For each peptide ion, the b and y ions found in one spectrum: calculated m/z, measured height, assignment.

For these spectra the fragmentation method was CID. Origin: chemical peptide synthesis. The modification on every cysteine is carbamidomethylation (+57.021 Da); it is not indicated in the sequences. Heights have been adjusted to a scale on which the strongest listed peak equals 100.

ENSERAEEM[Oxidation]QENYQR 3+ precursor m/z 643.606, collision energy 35
(244.0928 3) b2
(290.6455 2) y4++
(303.1775 21) y2
(331.1248 1) b3
(344.1565 1) b6++
(355.1668 3) y5++
(419.1961 9) y6++
(460.1674 1) b4
(466.2408 40) y3
(473.1991 2) b8++
(492.7138 27) y7++
(546.7167 24) b9++
(557.2351 23) y8++
(580.2838 100) y4
(610.7460 38) b10++
(616.2686 55) b5
(621.7564 8) y9++
(657.2750 8) y10++
(675.2673 25) b11++
(687.3057 3) b6
(709.3264 55) y5
(732.2888 10) b12++
(735.3255 15) y11++
(799.8468 24) y12++
(813.8205 16) b13++
(816.3483 9) b7
(837.3849 38) y6
(843.3629 53) y13++
(877.8497 11) b14++
(900.3843 3) y14++
(945.3908 7) b8
(984.4203 7) y7
(1092.4263 3) b9
(1113.4629 3) y8
(1220.4849 1) b10
(1242.5055 1) y9
(1313.5426 1) y10
(1349.5273 1) b11
(1463.5703 1) b12

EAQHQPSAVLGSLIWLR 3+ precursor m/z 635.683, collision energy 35
(201.0870 1) b2
(288.2030 13) y2
(294.1868 1) y4++
(329.1456 1) b3
(346.1616 1) b6++
(394.2449 1) y6++
(422.7556 3) y7++
(425.1961 8) b8++
(466.2045 10) b4
(474.2823 84) y3
(474.7303 84) b9++
(479.2976 9) y8++
(528.8318 4) y9++
(531.2723 48) b10++
(559.7831 34) b11++
(564.3504 5) y10++
(587.3664 81) y4
(594.2631 32) b5
(603.2991 26) b12++
(607.8664 39) y11++
(656.3928 7) y12++
(659.8411 45) b13++
(691.3158 4) b6
(700.4504 14) y5
(716.3832 100) b14++
(720.4221 1) y13++
(778.3478 2) b7
(787.4825 21) y6
(844.5040 71) y7
(849.3849 6) b8
(865.9648 46) b16++
(888.4994 1) y16++
(948.4534 14) b9
(957.5880 16) y8
(1056.6564 2) y9
(1061.5375 2) b10
(1118.5588 1) b11
(1127.6935 1) y10
(1205.5909 1) b12
(1214.7256 1) y11
(1311.7783 1) y12
(1318.6750 1) b13

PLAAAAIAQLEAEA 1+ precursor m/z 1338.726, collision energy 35
(419.1772 1) y4
(424.2554 1) b5
(495.2926 5) b6
(532.2613 1) y5
(608.3766 9) b7
(660.3199 1) y6
(679.4138 8) b8
(731.3570 1) y7
(807.4723 14) b9
(844.4411 1) y8
(915.4782 1) y9
(920.5564 23) b10
(1049.5990 26) b11
(1057.5524 1) y11
(1120.6361 36) b12
(1241.6736 1) y13
(1249.6787 100) b13